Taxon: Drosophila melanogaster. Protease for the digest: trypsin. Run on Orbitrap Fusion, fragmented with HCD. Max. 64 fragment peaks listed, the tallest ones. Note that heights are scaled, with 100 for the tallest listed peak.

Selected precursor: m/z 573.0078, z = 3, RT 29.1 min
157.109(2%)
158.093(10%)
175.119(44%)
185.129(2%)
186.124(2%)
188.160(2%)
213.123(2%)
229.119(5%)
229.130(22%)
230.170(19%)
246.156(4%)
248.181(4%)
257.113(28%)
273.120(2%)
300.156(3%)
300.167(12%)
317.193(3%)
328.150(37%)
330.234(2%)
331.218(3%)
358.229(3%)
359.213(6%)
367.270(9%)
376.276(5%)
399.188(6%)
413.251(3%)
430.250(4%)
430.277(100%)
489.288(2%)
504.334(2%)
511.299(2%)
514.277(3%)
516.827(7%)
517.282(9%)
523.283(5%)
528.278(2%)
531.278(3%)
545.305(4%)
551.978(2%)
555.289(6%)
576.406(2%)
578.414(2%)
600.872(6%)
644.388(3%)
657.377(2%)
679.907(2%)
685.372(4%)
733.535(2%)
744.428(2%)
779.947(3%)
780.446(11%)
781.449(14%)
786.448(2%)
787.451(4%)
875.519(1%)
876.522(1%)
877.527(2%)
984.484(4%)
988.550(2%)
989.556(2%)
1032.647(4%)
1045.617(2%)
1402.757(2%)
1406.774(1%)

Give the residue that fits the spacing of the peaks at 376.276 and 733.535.
The observed gap, 357.259, agrees with the residue mass of lysine (K) with a TMT 6/10/11-plex tag, 357.258.

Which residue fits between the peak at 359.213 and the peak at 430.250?
Gap 71.037: alanine (A), residue mass 71.037.

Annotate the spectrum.
cleaved tag at 230.170 | y(2)++ at 367.270 | b(3) at 517.282 | y(5)++ at 516.827 | y(7)++ at 600.872 | b(1) at 359.213 | y(1) at 376.276 | b(5) at 685.372 | b(2) at 430.250 | y(5) at 1032.647 | b(8) at 984.484 | y(8)++ at 644.388 | a(1) at 331.218 | y(9)++ at 679.907 | a(5) at 657.377 | y(2) at 733.535 | a(3) at 489.288

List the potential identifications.
[+229.1629]-EASPAPSDK[+229.1629]K[+229.1629] 99%